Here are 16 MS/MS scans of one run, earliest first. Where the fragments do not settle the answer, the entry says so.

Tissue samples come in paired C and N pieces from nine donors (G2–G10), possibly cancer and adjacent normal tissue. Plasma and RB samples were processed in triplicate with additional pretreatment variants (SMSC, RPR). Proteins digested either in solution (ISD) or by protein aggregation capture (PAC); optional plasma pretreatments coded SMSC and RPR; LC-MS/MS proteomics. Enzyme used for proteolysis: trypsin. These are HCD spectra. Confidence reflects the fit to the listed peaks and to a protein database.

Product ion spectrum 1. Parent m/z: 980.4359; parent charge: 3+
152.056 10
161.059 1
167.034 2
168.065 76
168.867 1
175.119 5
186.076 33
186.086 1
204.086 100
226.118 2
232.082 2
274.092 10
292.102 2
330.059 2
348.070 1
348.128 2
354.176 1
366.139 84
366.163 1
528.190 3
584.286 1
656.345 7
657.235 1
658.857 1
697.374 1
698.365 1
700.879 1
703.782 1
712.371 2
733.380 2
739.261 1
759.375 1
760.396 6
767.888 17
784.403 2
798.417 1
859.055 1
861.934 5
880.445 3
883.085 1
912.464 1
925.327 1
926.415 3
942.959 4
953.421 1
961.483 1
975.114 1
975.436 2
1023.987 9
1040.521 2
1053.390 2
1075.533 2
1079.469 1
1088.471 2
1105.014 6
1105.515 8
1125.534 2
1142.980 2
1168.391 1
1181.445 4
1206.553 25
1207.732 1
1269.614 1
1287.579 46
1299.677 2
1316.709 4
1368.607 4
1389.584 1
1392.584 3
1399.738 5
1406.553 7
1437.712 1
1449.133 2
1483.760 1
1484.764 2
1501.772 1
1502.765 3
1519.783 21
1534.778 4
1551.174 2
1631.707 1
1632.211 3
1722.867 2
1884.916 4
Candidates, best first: {"KLNYTLSQGHR carrying about 1623 Da of N-glycan of unsettled composition": "strong"}
Identified fragments: HexNAc-2H2O oxonium (168.065), y1 (175.119), HexNAc-H2O oxonium (186.076), QG internal (186.086), HexNAc oxonium (204.086), HexHexNAc oxonium (366.139), Hex2HexNAc oxonium (528.190), y5 (584.286), Y0++ (658.857), y6 (697.374), Y1++ (760.396), y7 (798.417), Y2++ (861.934), Y3++ (942.959), y8 (961.483), Y4++ (1023.987), y9 (1075.533), Y5++ (1105.014), Y5++ isotope (1105.515), Y0 (1316.709), Y1 (1519.783), Y2 (1722.867), Y3 (1884.916)

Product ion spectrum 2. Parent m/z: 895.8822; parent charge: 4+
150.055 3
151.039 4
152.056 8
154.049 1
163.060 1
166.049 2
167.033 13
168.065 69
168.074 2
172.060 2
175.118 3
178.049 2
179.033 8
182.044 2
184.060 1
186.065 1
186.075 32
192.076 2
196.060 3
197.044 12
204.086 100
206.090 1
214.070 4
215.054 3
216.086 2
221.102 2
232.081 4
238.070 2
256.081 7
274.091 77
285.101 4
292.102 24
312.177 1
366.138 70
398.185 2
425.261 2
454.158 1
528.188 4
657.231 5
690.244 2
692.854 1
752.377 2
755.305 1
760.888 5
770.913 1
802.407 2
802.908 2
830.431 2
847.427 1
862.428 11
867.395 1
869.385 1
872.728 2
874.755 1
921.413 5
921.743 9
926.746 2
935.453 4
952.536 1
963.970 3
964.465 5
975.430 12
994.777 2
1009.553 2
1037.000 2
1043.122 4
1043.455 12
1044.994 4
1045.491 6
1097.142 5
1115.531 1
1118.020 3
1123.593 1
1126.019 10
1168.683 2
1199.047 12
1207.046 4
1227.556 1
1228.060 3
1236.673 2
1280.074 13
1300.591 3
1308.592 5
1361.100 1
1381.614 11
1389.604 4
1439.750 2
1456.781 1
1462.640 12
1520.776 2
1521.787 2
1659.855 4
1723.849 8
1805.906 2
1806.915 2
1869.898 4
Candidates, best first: {"M(+15.99)HLN(+2059.73)GSNVQVLHR": "strong"}
Identified fragments: HexNAc-2H2O oxonium (168.065), y1 (175.118), HexNAc-H2O oxonium (186.075), HexNAc oxonium (204.086), b2-CH4SO (221.102), NeuAc-H2O oxonium (274.091), b2 (285.101), NeuAc oxonium (292.102), y2 (312.177), HexHexNAc oxonium (366.138), b3 (398.185), y3 (425.261), Hex2HexNAc oxonium (528.188), HexHexNAcNeuAc oxonium (657.231), Y0++ (760.888), Y1++ (862.428), b8 (869.385), Y1+Fuc++ (935.453), y8 (952.536), Y2++ (963.970), Y2++ isotope (964.465), y9 (1009.553), Y2+Fuc++ (1037.000), Y3++ (1044.994), Y3++ isotope (1045.491), y10 (1123.593), Y4++ (1126.019), Y5++ (1207.046), y11 (1236.673), Y0 (1520.776), Y0 isotope (1521.787), Y1 (1723.849), Y1+Fuc (1869.898)

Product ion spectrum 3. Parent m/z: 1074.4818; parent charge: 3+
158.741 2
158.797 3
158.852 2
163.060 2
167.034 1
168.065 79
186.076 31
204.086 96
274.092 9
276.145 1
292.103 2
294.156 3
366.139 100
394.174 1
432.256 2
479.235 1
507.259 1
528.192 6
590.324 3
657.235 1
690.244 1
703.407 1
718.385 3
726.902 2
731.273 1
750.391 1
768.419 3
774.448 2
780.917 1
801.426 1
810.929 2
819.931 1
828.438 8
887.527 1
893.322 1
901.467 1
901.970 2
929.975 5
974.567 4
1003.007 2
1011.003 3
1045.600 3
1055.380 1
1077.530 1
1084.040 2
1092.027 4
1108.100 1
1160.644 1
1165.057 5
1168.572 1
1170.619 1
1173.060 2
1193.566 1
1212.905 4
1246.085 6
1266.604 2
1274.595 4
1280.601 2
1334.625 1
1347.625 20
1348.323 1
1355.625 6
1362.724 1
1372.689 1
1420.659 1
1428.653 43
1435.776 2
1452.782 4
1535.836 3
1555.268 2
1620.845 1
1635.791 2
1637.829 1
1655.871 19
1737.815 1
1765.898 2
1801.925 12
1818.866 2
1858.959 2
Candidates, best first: {"GVHNASLALSASIGR carrying about 1769 Da of N-glycan of unsettled composition": "strong"}
Identified fragments: HexNAc-2H2O oxonium (168.065), HexNAc-H2O oxonium (186.076), HexNAc oxonium (204.086), b3-H2O (276.145), b3 (294.156), HexHexNAc oxonium (366.139), y4 (432.256), b5 (479.235), Hex2HexNAc oxonium (528.192), y6 (590.324), y7 (703.407), Y0++ (726.902), b8 (750.391), y8 (774.448), Y1++ (828.438), y9 (887.527), Y1+Fuc++ (901.467), Y1+Fuc++ isotope (901.970), Y2++ (929.975), y10 (974.567), Y2+Fuc++ (1003.007), Y3++ (1011.003), y11 (1045.600), Y4++ (1092.027), Y5++ (1173.060), Y0 (1452.782), Y1 (1655.871), Y1+Fuc (1801.925), Y2 (1858.959)

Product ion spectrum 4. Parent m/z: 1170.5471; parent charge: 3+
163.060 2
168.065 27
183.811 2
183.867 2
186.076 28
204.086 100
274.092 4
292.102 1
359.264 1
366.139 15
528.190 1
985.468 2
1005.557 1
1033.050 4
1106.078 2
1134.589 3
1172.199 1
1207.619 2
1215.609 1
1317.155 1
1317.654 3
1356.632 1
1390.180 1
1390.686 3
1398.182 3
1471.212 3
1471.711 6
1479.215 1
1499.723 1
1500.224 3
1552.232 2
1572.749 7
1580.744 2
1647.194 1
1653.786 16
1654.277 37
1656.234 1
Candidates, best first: unassigned

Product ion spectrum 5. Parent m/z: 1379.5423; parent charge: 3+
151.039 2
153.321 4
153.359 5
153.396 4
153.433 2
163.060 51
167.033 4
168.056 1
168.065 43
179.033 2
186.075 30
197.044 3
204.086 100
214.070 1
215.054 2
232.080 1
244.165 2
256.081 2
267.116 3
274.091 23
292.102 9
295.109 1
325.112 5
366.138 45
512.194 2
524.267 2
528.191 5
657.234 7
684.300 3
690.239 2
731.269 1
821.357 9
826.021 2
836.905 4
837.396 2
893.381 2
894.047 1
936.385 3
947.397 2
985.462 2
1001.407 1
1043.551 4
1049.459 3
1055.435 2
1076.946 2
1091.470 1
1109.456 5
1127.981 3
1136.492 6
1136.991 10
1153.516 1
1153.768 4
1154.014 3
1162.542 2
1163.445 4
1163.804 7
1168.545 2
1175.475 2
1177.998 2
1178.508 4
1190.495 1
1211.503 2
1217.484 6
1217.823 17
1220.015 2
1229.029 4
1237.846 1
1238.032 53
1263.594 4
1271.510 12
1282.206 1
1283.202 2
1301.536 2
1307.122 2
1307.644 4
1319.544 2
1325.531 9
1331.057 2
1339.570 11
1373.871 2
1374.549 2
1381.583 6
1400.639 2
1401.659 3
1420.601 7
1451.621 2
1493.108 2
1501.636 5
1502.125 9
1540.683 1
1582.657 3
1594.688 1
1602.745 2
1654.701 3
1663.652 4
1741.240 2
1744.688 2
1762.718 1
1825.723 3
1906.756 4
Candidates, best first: {"MYNC(+57.02)TTTHTLLDHC(+57.02)TFEK plus an N-glycan near 1865 Da; its composition is open": "strong"}
Identified fragments: HexNAc-2H2O oxonium (168.065), HexNAc-H2O oxonium (186.075), HexNAc oxonium (204.086), a2 (267.116), b2 (295.109), HexHexNAc oxonium (366.138), y4 (524.267), Hex2HexNAc oxonium (528.191), y5 (684.300), y6 (821.357), Y2+++ (893.381), y7 (936.385), Y3+++ (947.397), Y4+++ (1001.407), y8 (1049.459), Y5+++ (1055.435), Y0++ (1136.492), Y0++ isotope (1136.991), y9 (1162.542), Y1++ (1238.032), y10 (1263.594), Y2++ (1339.570), y11 (1400.639), Y3++ (1420.601), b12 (1451.621), Y4++ (1501.636), Y4++ isotope (1502.125), Y5++ (1582.657), y13 (1602.745)

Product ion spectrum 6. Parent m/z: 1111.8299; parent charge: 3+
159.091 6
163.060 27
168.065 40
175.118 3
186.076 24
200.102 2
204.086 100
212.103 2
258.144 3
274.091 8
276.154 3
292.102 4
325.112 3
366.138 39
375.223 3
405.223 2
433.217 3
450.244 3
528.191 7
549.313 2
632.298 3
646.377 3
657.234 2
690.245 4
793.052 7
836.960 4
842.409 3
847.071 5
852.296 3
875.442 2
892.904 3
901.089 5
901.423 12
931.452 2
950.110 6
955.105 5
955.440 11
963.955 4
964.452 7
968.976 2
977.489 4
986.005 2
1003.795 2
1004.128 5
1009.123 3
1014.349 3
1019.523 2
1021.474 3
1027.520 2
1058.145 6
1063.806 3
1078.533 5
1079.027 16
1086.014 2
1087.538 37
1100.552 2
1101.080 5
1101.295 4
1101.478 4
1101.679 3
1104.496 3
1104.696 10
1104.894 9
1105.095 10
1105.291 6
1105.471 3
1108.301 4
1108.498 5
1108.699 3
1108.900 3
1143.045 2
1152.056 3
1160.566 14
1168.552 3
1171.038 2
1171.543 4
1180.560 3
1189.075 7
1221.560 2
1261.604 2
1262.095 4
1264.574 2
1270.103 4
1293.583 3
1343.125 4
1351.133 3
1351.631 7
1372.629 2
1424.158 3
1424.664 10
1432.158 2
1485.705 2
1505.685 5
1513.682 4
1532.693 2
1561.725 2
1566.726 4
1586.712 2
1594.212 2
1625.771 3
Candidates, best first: {"QAIHVGNQTFNDGTIVEK with an N-glycan of about 1362 Da, composition not settled": "strong"}
Identified fragments: HexNAc-2H2O oxonium (168.065), HexNAc-H2O oxonium (186.076), b2 (200.102), HexNAc oxonium (204.086), y2-H2O (258.144), y2 (276.154), HexHexNAc oxonium (366.138), y3 (375.223), b4-NH3 (433.217), b4 (450.244), Hex2HexNAc oxonium (528.191), b5 (549.313), y6 (646.377), Y2+++ (793.052), Y3+++ (847.071), y8 (875.442), Y4+++ (901.089), Y4+++ isotope (901.423), Y5+++ (955.105), Y5+++ isotope (955.440), Y0++ (986.005), b10-H2O (1078.533), Y1++ (1087.538), Y1+Fuc++ (1160.566), Y2++ (1189.075), Y2+Fuc++ (1262.095), Y3++ (1270.103), Y4++ (1351.133), Y4++ isotope (1351.631), Y5++ (1432.158)

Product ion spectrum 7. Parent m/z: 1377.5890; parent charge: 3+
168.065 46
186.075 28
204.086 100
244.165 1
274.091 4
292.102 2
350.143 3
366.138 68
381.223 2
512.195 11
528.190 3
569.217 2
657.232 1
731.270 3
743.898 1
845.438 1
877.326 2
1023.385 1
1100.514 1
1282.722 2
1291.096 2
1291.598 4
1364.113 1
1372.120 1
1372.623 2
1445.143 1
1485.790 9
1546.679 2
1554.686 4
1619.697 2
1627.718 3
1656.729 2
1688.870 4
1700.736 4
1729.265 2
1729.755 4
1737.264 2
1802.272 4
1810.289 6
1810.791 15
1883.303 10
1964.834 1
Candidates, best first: {"AEFNITLIHPK plus an N-glycan near 2848 Da; its composition is open": "strong"}
Identified fragments: HexNAc-2H2O oxonium (168.065), HexNAc-H2O oxonium (186.075), HexNAc oxonium (204.086), y2 (244.165), HexHexNAc oxonium (366.138), y3 (381.223), HexHexNAcFuc oxonium (512.195), Hex2HexNAc oxonium (528.190), Y0 (1282.722), Y1 (1485.790), Y2 (1688.870)

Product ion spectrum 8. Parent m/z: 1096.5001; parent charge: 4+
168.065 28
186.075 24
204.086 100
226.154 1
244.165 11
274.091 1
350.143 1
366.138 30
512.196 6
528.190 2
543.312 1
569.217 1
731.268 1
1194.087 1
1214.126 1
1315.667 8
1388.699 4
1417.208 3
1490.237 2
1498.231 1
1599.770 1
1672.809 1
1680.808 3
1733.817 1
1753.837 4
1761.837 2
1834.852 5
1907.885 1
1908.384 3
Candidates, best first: unknown

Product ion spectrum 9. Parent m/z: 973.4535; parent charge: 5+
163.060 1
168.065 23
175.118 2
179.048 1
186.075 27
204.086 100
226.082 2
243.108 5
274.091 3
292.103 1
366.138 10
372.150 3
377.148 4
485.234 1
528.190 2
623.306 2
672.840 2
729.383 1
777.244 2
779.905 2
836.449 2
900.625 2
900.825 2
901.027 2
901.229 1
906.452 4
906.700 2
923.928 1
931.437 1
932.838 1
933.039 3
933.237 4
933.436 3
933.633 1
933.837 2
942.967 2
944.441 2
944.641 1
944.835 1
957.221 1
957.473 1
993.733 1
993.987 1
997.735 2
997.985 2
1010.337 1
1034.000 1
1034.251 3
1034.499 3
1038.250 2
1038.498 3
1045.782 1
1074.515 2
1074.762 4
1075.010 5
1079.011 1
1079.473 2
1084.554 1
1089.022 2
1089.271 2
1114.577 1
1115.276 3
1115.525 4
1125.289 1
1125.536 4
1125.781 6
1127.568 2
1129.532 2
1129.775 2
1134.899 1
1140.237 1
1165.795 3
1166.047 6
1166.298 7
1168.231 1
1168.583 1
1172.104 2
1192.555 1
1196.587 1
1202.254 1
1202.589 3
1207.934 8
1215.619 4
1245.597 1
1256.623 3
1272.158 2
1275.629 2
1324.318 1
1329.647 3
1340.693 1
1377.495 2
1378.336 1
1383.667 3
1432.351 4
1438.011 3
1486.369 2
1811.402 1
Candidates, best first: {"NQELEDNVHISPNGSIITIVGTRPSNHGTYR, glycosylated (about 1445 Da of glycan, composition uncertain)": "strong"}
Identified fragments: HexNAc-2H2O oxonium (168.065), y1 (175.118), HexNAc-H2O oxonium (186.075), HexNAc oxonium (204.086), b2-NH3 (226.082), b2 (243.108), HexHexNAc oxonium (366.138), b3 (372.150), b4 (485.234), Hex2HexNAc oxonium (528.190), y11++ (623.306), y12++ (672.840), y13++ (729.383), y14++ (779.905), y15++ (836.449), y8 (931.437), b9 (1079.473), Y0+++ (1140.237), b10 (1192.555), Y1+++ (1207.934), y11 (1245.597), Y1+Fuc+++ (1256.623), Y2+++ (1275.629), Y2+Fuc+++ (1324.318), Y3+++ (1329.647), Y4+++ (1383.667), Y1++ (1811.402)

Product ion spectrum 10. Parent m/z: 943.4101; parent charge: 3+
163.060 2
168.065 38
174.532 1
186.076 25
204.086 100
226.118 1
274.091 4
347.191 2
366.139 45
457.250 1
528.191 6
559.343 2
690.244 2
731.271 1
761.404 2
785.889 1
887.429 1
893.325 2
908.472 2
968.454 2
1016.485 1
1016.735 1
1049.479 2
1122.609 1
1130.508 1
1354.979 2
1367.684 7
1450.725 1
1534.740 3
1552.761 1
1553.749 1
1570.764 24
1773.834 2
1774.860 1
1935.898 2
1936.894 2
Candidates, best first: {"N(+1460.53)MTLFSDLVAEK": "strong"}
Identified fragments: HexNAc-2H2O oxonium (168.065), HexNAc-H2O oxonium (186.076), HexNAc oxonium (204.086), y3 (347.191), HexHexNAc oxonium (366.139), Hex2HexNAc oxonium (528.191), y5 (559.343), y7 (761.404), Y1++ (785.889), Y2++ (887.429), y8 (908.472), Y3++ (968.454), Y4++ (1049.479), y10 (1122.609), Y5++ (1130.508), Y0 (1367.684), Y1 (1570.764), Y2 (1773.834), Y3 (1935.898), Y3 isotope (1936.894)

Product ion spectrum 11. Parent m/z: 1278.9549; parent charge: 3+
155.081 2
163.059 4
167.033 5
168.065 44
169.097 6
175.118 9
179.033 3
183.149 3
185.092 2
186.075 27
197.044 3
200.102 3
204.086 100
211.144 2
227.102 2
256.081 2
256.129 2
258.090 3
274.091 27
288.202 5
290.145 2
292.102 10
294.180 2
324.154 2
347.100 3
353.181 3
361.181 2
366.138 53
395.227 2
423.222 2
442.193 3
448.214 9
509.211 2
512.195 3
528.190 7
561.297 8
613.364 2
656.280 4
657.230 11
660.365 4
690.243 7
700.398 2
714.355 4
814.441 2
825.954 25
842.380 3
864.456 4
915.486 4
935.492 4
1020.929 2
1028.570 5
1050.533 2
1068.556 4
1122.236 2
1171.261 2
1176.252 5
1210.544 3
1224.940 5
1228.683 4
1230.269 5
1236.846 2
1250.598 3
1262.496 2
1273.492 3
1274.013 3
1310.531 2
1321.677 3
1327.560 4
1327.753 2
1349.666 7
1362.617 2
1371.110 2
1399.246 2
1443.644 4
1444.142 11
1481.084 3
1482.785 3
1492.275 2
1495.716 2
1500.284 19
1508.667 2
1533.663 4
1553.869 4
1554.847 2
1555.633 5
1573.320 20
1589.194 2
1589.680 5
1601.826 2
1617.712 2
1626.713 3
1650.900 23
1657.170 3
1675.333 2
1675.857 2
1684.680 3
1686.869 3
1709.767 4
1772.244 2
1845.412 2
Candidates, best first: {"RSNYTPITNVPPEVTVLTNSPVELR carrying about 1038 Da of N-glycan of unsettled composition": "strong"}
Identified fragments: HexNAc-2H2O oxonium (168.065), y1 (175.118), PI-CO internal (183.149), SP internal (185.092), HexNAc-H2O oxonium (186.075), HexNAc oxonium (204.086), PI internal (211.144), PE internal (227.102), y2 (288.202), VPP internal (294.180), PPE internal (324.154), HexHexNAc oxonium (366.138), VPPE internal (423.222), HexHexNAcFuc oxonium (512.195), Hex2HexNAc oxonium (528.190), y5 (613.364), y6 (700.398), y7 (814.441), y15++ (825.954), y8 (915.486), y9 (1028.570), Y3+++ (1122.236), Y4+++ (1176.252), y11 (1228.683), Y5+++ (1230.269), y12 (1327.753), Y1++ (1500.284), Y1+Fuc++ (1573.320), Y2++ (1601.826), y15 (1650.900)

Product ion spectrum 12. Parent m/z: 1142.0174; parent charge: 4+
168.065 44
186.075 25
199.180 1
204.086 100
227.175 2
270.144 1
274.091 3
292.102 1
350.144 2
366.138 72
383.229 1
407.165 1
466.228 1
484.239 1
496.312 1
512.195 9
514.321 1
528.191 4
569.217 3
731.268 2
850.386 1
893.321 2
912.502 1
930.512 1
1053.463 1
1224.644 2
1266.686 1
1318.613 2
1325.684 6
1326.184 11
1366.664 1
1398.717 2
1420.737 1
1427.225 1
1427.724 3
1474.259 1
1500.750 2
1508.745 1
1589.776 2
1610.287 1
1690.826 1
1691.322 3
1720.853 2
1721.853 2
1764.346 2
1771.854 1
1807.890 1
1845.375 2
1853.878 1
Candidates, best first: {"LLISSLSESPASVSILSQADNTSK plus an N-glycan near 2118 Da; its composition is open": "strong"}
Identified fragments: HexNAc-2H2O oxonium (168.065), HexNAc-H2O oxonium (186.075), a2 (199.180), HexNAc oxonium (204.086), b2 (227.175), HexHexNAc oxonium (366.138), b5-H2O (496.312), HexHexNAcFuc oxonium (512.195), b5 (514.321), Hex2HexNAc oxonium (528.191), y8 (850.386), b9-H2O (912.502), b9 (930.512), b13-H2O (1266.686), Y1++ (1325.684), Y1++ isotope (1326.184), Y1+Fuc++ (1398.717), Y2++ (1427.225), Y2++ isotope (1427.724), y15-NH3 (1500.750)

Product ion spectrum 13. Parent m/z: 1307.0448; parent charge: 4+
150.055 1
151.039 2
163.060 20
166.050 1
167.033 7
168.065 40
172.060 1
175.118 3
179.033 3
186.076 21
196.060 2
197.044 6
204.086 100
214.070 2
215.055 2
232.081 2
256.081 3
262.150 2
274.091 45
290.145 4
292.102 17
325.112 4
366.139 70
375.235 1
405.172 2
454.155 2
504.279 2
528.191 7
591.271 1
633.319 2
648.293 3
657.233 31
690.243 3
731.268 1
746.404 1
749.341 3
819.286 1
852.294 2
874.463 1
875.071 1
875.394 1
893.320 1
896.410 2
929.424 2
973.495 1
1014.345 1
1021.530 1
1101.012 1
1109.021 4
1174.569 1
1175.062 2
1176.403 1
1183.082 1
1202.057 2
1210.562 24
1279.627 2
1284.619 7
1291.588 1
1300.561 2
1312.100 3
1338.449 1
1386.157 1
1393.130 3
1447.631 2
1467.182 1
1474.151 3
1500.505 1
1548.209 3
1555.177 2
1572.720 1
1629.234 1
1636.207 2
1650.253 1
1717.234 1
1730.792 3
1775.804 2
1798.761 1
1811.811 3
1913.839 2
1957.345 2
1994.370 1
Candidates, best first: {"SLGSGGSVSQLFSNFTGSVDDR with an N-glycan of about 3008 Da, composition not settled": "strong"}
Identified fragments: HexNAc-2H2O oxonium (168.065), y1 (175.118), HexNAc-H2O oxonium (186.076), HexNAc oxonium (204.086), NeuAc-H2O oxonium (274.091), y2 (290.145), NeuAc oxonium (292.102), HexHexNAc oxonium (366.139), y3 (405.172), Hex2HexNAc oxonium (528.191), y5 (591.271), y6 (648.293), HexHexNAcNeuAc oxonium (657.233), y7 (749.341), Y2+++ (875.071), y8 (896.410), b11 (973.495), Y0++ (1109.021), Y1++ (1210.562), Y2++ (1312.100), Y3++ (1393.130), Y4++ (1474.151), Y5++ (1555.177), y14 (1572.720)

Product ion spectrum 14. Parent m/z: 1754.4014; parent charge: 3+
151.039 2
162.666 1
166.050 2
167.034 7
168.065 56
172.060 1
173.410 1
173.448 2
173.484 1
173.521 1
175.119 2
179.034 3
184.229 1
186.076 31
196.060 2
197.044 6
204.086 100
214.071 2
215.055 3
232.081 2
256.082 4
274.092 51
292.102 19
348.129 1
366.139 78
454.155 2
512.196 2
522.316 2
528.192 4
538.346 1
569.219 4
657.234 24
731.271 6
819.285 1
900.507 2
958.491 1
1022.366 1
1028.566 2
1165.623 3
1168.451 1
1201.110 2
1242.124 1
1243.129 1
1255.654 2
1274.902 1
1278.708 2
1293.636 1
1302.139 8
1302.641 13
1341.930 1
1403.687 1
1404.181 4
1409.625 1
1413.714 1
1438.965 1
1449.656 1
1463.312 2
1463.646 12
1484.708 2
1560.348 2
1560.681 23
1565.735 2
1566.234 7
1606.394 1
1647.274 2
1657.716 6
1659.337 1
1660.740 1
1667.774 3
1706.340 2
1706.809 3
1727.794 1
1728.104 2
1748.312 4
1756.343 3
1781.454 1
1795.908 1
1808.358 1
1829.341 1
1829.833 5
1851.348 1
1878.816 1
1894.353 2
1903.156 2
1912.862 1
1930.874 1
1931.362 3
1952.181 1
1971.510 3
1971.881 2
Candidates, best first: {"FNLTETSEAEIHQSFQHLLR with an N-glycan of about 2861 Da, composition not settled": "strong"}
Identified fragments: HexNAc-2H2O oxonium (168.065), y1 (175.119), HexNAc-H2O oxonium (186.076), HexNAc oxonium (204.086), NeuAc-H2O oxonium (274.092), NeuAc oxonium (292.102), HexHexNAc oxonium (366.139), Hex2HexNAc oxonium (528.192), y4 (538.346), HexHexNAcNeuAc oxonium (657.234), y7 (900.507), y8 (1028.566), y9 (1165.623), y10 (1278.708), Y1++ (1302.139), Y1++ isotope (1302.641), Y2++ (1403.687), Y2++ isotope (1404.181), Y3++ (1484.708), Y4++ (1565.735), Y4++ isotope (1566.234), y15 (1795.908)

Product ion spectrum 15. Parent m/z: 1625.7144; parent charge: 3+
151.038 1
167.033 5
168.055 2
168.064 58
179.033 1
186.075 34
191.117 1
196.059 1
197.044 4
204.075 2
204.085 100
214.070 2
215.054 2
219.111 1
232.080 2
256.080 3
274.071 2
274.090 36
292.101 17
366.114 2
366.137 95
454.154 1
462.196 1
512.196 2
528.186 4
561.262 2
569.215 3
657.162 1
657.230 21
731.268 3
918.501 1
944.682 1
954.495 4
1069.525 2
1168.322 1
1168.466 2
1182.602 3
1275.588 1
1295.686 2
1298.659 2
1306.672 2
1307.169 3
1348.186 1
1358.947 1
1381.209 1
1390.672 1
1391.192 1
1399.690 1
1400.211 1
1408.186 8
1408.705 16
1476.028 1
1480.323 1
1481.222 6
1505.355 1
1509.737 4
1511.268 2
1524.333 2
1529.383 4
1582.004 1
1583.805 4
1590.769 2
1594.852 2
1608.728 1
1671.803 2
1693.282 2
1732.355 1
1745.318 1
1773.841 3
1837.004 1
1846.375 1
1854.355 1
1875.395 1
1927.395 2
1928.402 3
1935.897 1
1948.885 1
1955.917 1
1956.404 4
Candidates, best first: {"AFEN(+2262.81)VTDLQWLILDHNLLENSK": "strong"}
Identified fragments: HexNAc-2H2O oxonium (168.064), HexNAc-H2O oxonium (186.075), a2 (191.117), HexNAc oxonium (204.085), b2 (219.111), NeuAc-H2O oxonium (274.090), NeuAc oxonium (292.101), HexHexNAc oxonium (366.137), b4 (462.196), HexHexNAcFuc oxonium (512.196), Hex2HexNAc oxonium (528.186), b5 (561.262), HexHexNAcNeuAc oxonium (657.230), y15++ (918.501), y8 (954.495), y9 (1069.525), y10 (1182.602), y11 (1295.686), Y0++ (1306.672), Y0++ isotope (1307.169), Y1+Fuc++ (1481.222), Y2++ (1509.737), Y3++ (1590.769), y13 (1594.852), Y4++ (1671.803)

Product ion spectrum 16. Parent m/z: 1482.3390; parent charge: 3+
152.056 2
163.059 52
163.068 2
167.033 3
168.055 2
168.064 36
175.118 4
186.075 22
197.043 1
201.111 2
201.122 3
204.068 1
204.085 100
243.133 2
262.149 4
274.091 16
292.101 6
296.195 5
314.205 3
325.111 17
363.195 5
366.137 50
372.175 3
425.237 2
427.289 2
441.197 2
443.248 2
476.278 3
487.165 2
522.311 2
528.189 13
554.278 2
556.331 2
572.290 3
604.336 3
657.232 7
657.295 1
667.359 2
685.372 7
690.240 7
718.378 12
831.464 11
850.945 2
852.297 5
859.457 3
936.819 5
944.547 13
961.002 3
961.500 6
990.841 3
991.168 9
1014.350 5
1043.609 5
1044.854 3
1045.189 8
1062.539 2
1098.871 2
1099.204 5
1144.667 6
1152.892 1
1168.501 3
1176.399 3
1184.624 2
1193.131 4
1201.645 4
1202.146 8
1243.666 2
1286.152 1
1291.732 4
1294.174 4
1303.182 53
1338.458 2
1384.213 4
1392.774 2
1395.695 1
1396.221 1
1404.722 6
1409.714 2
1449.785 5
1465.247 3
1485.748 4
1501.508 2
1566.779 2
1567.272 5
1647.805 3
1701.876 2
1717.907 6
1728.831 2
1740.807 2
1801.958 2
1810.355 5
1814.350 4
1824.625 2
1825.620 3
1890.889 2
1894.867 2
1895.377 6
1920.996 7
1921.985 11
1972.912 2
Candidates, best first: {"LSLLEEPGN(+2042.72)GTFTVILNQLTSR": "strong"}
Identified fragments: HexNAc-2H2O oxonium (168.064), y1 (175.118), HexNAc-H2O oxonium (186.075), b2 (201.122), HexNAc oxonium (204.085), LE internal (243.133), y2 (262.149), NeuAc-H2O oxonium (274.091), NeuAc oxonium (292.101), b3-H2O (296.195), b3 (314.205), y3 (363.195), HexHexNAc oxonium (366.137), LEE internal (372.175), b4 (427.289), SLLE internal (443.248), y4 (476.278), y9++ (522.311), Hex2HexNAc oxonium (528.189), b5 (556.331), y5 (604.336), HexHexNAcNeuAc oxonium (657.232), b6-H2O (667.359), b6 (685.372), y6 (718.378), y7 (831.464), y16-NH3++ (850.945), y16++ (859.457), Y2+++ (936.819), y8 (944.547), Y3+++ (990.841), Y3+++ isotope (991.168), y9 (1043.609), Y4+++ (1044.854), Y4+++ isotope (1045.189), Y5+++ (1098.871), Y5+++ isotope (1099.204), y10 (1144.667), Y0++ (1201.645), Y0++ isotope (1202.146), y11 (1291.732), Y1++ (1303.182), y12 (1392.774), Y2++ (1404.722), y13 (1449.785), Y3++ (1485.748), Y4++ (1566.779), Y4++ isotope (1567.272), Y5++ (1647.805), y16 (1717.907)